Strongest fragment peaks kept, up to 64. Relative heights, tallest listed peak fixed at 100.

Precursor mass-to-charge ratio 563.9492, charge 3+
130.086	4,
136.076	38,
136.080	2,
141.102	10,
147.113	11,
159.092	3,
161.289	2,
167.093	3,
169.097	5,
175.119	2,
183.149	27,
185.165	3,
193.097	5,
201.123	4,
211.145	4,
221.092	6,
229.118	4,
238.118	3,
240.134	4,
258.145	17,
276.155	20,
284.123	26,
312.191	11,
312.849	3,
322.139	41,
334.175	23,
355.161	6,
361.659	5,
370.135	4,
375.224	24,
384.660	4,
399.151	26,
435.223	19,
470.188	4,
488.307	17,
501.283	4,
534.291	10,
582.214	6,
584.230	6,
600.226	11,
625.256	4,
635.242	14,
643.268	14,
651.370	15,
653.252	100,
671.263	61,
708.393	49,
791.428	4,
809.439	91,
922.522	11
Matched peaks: 130.09 is y1-17, 136.08 is imm. Y, 141.10 is a2, 147.11 is y1, 169.10 is b2, 183.15 is internal PI-28, 193.10 is internal GY-28, 201.12 is internal VE-28, 211.15 is internal PI, 221.09 is internal GY, 229.12 is internal VE, 240.13 is b3, 258.15 is y2-18, 276.16 is y2, 284.12 is internal PAD, 312.19 is internal PIT, 322.14 is internal TGY, 334.18 is internal GYL, 355.16 is b4, 375.22 is y3, 399.15 is internal PADD, 435.22 is internal ITGY, 470.19 is b5, 488.31 is y4, 501.28 is y9-18^2+, 584.23 is b7, 643.27 is a8, 651.37 is y5, 653.25 is b8-18, 671.26 is b8, 708.39 is y6, 791.43 is y7-18, 809.44 is y7, 922.52 is y8
Sequence: APADDGGSPITGYLVEK, 0.99
Mods: none | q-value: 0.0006 | From protein: Titin (Ttn, A2ASS6) | Protein positions: 21299-21315 | Taxon: Mus musculus | Measured neutral mass: 1688.826 Da | Order not fixed by the main ion series: A1-P2

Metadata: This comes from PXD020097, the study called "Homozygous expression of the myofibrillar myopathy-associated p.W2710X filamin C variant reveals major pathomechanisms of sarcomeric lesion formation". Material from Mus musculus was analysed. Conditions of this sample: material: soleus muscle fiber sarcoplasm, laser-microdissected; extract: tryptic digest. Enzyme: trypsin. These spectra were measured on Q Exactive.